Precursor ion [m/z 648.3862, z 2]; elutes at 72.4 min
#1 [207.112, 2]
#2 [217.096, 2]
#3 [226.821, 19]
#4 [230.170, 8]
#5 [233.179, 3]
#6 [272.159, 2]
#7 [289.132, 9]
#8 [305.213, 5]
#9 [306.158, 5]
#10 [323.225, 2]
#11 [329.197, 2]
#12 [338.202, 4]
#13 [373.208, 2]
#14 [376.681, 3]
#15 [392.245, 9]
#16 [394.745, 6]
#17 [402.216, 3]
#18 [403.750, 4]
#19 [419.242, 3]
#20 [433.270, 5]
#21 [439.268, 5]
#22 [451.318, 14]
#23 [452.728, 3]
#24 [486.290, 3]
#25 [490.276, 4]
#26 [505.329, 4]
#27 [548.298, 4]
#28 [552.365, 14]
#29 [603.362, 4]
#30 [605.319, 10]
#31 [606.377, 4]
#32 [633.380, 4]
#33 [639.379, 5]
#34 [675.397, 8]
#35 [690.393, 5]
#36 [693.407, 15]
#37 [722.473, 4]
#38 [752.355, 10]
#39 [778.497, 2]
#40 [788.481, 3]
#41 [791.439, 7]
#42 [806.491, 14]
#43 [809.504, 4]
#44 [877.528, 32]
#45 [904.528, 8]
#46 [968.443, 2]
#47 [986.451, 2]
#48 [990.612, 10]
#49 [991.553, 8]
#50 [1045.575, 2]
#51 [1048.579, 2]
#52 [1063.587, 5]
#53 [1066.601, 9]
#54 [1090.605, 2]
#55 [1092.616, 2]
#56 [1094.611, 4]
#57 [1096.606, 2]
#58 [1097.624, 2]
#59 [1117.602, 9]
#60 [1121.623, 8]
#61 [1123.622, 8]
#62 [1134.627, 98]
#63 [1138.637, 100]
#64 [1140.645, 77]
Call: [+304.2071]-SITSLAIMR
Assignment confidence: moderate, 75%
Close rivals: [+304.2071]-SITSLALMR - very weak, 25%
Ion assignments for the leading candidate:
306.16: y2
419.24: y3
490.28: y4
603.36: y5
690.39: y6
791.44: y7
904.53: y8
392.25: b1
505.33: b2
606.38: b3
693.41: b4
806.49: b5
877.53: b6
990.61: b7
289.13: y2-NH3
402.22: y3-NH3
675.40: b4-H2O
788.48: b5-H2O
778.50: a5
639.38: parent-H2O 2+
272.16: int SLA
373.21: int TSLA
305.21: tag ion

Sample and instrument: Species of origin: Bdellovibrio bacteriovorus HD100. Sample details: strain: HD100 and K-12 MG1655; material: cell pellet; genotype: wild type; medium: Ca/HEPES buffer. Cleavage enzyme: trypsin. The instrument in this experiment was Orbitrap Fusion Lumos.